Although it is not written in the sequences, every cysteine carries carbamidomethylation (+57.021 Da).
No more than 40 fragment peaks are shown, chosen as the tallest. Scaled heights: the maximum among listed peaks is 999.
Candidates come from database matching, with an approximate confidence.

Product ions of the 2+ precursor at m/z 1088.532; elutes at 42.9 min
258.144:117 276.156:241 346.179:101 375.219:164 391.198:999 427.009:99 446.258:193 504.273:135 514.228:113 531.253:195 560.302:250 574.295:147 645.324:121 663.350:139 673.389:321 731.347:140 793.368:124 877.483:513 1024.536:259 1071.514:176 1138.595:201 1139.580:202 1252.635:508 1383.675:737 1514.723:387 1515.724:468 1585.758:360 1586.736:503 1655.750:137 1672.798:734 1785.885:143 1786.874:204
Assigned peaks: {"276.16": "y2", "375.22": "y3", "446.26": "y4", "560.30": "y5", "673.39": "y6", "877.48": "y8", "1024.54": "y9", "1138.60": "y10", "1252.64": "y11", "1383.68": "y12", "1514.72": "y13", "1585.76": "y14", "793.37": "y14 2+", "1672.80": "y15", "1785.89": "y16", "391.20": "b3", "504.27": "b4", "258.14": "y2-H2O", "1655.75": "y15-NH3", "574.30": "b5-NH3", "645.32": "b6-NH3", "1515.72": "y13 isotope", "1786.87": "y16 isotope"}
Shortlist: {"LNYLSAMMNNFGFLNAVEK": "99%"}
Chemical formula: C98H150N24O28S2
Explained intensity: 82%
Bond coverage: 14 of 18
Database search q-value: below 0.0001
Source protein: NADH-quinone oxidoreductase subunit D (nuoD, Q1D8S7)
Taxon: Myxococcus xanthus
Precursor neutral mass: 2175.049 Da
Order taken from the database: L1-Y3, G12-F13, E18-K19

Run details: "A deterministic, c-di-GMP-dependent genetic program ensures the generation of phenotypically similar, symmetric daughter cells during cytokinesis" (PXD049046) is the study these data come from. Biological source: Myxococcus xanthus. enzyme=trypsin. Data were collected with HCD fragmentation on Orbitrap Exploris 480.